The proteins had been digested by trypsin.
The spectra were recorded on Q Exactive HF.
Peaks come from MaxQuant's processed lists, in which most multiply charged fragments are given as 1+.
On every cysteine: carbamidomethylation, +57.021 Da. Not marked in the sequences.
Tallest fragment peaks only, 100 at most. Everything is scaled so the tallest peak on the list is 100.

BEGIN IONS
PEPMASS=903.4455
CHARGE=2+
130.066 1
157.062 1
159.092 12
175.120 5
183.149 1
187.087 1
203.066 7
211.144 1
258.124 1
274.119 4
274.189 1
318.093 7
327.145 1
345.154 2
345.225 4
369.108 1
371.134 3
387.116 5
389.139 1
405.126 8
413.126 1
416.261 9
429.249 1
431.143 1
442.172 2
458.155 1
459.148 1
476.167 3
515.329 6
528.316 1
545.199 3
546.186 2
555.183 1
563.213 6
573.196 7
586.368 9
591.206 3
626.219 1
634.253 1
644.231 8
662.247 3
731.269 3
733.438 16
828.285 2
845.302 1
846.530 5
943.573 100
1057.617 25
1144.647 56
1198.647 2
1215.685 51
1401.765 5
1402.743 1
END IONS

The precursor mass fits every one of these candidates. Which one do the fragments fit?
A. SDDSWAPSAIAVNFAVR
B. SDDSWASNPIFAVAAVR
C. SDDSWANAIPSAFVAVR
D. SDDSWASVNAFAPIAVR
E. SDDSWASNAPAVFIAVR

B - SDDSWASNPIFAVAAVR. The b and y ions that match come to 11 for A, 18 for B, 11 for C, 12 for D and 13 for E.

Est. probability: 99%
Peak labels: 159.092 imm(W) | 175.120 y1 | 183.149 internal PI-CO | 203.066 b2 | 211.144 internal PI | 258.124 internal WA | 274.119 internal SW | 274.189 y2 | 318.093 b3 | 327.145 internal SWA-H2O | 345.154 internal SWA | 345.225 y3 | 387.116 b4-H2O | 405.126 b4 | 416.261 y4 | 429.249 internal PIFA | 515.329 y5 | 528.316 internal PIFAV | 563.213 a5 | 573.196 b5-H2O | 586.368 y6 | 591.206 b5 | 644.231 b6-H2O | 662.247 b6 | 731.269 b7-H2O | 733.438 y7 | 845.302 b8-H2O | 846.530 y8 | 943.573 y9 | 1057.617 y10 | 1144.647 y11 | 1215.685 y12 | 1401.765 y13